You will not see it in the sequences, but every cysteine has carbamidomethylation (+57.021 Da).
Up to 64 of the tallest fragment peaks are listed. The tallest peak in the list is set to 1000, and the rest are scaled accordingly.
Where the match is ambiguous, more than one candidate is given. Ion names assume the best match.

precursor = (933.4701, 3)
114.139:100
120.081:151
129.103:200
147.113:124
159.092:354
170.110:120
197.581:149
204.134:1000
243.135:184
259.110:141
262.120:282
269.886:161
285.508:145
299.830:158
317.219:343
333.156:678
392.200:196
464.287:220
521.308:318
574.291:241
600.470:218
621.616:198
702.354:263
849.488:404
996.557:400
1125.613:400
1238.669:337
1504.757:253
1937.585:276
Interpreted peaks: 120.08 imm(F); 129.10 y1-H2O; 147.11 y1; 159.09 imm(W); 204.13 y2; 243.14 int LE; 262.12 b2; 317.22 y3; 333.16 b3; 464.29 y4; 521.31 y5; 574.29 b5; 702.35 b6; 849.49 y8; 996.56 y9; 1125.61 y10; 1238.67 y11
Best candidate: NFALQQPSEDWMILEFSQLGFIGK, 99%
Monoisotopic mass: 2797.3785 Da | Matched intensity: 74% | Bonds covered: 13 of 23 | Organism: Homo sapiens | Order not shown by the fragments: N1-F2, L4-Q5, P7-I13, S17-L19

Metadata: Sample species: Homo sapiens. The digesting enzyme was trypsin. These are HCD spectra.